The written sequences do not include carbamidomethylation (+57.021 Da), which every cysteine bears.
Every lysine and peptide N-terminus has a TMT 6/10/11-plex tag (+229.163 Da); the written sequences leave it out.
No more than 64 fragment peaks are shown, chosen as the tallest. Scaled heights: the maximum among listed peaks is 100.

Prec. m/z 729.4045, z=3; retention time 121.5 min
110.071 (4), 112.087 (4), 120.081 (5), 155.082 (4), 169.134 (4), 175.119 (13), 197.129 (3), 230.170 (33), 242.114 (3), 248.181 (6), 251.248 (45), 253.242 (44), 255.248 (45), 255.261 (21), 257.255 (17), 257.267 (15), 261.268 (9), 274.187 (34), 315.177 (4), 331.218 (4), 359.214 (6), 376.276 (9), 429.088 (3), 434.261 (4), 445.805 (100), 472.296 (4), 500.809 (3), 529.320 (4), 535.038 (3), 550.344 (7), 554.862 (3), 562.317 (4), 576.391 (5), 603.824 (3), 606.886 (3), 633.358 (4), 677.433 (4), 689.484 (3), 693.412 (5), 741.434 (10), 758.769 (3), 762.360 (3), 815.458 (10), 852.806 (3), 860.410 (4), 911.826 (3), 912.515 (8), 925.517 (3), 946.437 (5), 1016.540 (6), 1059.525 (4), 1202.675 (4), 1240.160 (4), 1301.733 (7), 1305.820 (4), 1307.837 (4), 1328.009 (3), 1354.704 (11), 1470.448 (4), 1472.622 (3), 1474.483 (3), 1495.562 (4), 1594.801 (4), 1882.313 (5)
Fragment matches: y1+ +R = 175.119; y2+ +V = 274.187; y7+ = 762.360; y9+ +SP = 946.437; y10+ +L = 1059.525; y13+ +PVV = 1354.704; b1+ +E = 359.214; b2+ +L = 472.296; b3+ +G = 529.320; b12++ = 741.434; b5-NH3+ = 815.458; b6-NH3+ = 912.515; a1+ = 331.218; R-NH3 immonium = 112.087; F immonium = 120.081; intact tag = 230.170
Possible sequences:
- ELGFRPVVLSPGVCGDVR 99%
Mods: only the fixed ones
Elemental formula: C94[13C]4H161N26[15N]O27S
Precursor mass error: +1.7 ppm
Share of listed intensity explained: 25%
Source protein: Glycerate kinase (A0A3Q2CIU7)
Location: 322-339
Taxon: Cyprinodon variegatus
Precursor neutral mass: 2185.192 Da

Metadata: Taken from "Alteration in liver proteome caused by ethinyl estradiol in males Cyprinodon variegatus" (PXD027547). The sample derives from Cyprinodon variegatus. Protease used: trypsin. MS used: LTQ Orbitrap Elite.